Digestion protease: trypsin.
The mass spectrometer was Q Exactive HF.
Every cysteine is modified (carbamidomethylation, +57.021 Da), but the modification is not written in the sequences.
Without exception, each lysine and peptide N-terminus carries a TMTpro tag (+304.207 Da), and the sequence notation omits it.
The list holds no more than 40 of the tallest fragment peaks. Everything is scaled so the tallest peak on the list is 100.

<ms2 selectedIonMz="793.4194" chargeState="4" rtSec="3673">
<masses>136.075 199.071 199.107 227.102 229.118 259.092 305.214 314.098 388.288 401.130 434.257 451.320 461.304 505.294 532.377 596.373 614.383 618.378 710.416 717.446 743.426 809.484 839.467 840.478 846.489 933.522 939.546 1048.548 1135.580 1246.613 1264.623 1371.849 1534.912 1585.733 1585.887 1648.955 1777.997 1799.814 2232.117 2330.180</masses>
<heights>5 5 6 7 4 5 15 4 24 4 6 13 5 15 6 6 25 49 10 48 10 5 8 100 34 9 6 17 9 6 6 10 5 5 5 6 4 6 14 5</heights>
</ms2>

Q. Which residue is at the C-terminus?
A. K, lysine.

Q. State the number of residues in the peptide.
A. Length: 19 residues.

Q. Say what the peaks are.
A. y1 +K = 451.320 | y2 +Y = 614.383 | y3 +E = 743.426 | y4 +P = 840.478 | y5 +V = 939.546 | y6 +K = 1371.849 | y7 +Y = 1534.912 | y8 +N = 1648.955 | y9 +E = 1777.997 | b1 +E = 434.257 | b2 +A = 505.294 | b3 +I = 618.378 | b4 +V = 717.446 | b5 +E = 846.489 | b6 +S = 933.522 | b7 +D = 1048.548 | b8 +S = 1135.580 | b9 +E = 1264.623 | b13 = 1799.814 | b14 +K = 2232.117 | y2-H2O = 596.373 | b9-H2O = 1246.613 | int(PE-CO) = 199.107 | int(PE) = 227.102 | int(VE) = 229.118 | int(EE) = 259.092 | int(KV) = 532.377 | int(NYK) = 710.416 | int(NYKV) = 809.484 | imm(Y) = 136.075 | cleaved tag = 305.214

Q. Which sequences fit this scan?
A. EAIVESDSEEENYKVPEYK
Confidence: 99%

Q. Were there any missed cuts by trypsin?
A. Missed cleavages: 1; C-terminal to K14.

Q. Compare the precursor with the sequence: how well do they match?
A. That is an error of -0.1 ppm, since the calculated m/z is 793.4195.

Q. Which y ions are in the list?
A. y1, y2, y3, y4, y5, y6, y7, y8 and y9.

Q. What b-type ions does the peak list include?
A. b1, b2, b3, b4, b5, b6, b7, b8, b9, b13 and b14.